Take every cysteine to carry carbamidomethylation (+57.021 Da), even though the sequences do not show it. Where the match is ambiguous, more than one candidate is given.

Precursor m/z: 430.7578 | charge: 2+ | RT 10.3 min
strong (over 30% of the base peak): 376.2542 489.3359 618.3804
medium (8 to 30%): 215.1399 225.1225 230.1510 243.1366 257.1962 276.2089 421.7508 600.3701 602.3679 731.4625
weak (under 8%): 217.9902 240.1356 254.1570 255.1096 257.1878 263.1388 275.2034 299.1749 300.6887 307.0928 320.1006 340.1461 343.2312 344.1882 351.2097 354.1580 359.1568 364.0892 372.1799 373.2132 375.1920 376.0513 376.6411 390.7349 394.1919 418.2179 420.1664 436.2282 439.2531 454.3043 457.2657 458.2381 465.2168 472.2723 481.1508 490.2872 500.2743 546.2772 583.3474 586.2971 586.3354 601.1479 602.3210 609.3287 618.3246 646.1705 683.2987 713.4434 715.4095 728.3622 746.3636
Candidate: EIEITKK
Match confidence: 0.98
Alternative assignments: n/a
Modifications: none
Molecular formula: C38H69N9O13
Calculated monoisotopic mass: 859.5015 Da
Explained intensity: 68%
Bonds covered: 5 of 6
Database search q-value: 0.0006
Observed mass: 859.501 Da
Residues the ladder does not order: none
Identified fragments: 215.1399 [a2]; 225.1225 [b2-H2O]; 230.1510 [internal TK]; 243.1366 [b2]; 257.1962 [y2-H2O]; 275.2034 [y2]; 300.6887 [y5-H2O 2+]; 343.2312 [internal ITK]; 344.1882 [a3]; 372.1799 [b3]; 376.2542 [y3]; 421.7508 [parent-H2O 2+]; 457.2657 [internal IEIT]; 472.2723 [internal EITK]; 489.3359 [y4]; 586.2971 [b5]; 600.3701 [y5-H2O]; 618.3804 [y5]; 713.4434 [y6-H2O]; 731.4625 [y6]

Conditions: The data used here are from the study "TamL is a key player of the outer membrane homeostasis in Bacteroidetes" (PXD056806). The sample was prepared from Flavobacterium johnsoniae. The sample: medium: CYE medium. Digest: trypsin. The instrument used was timsTOF Pro.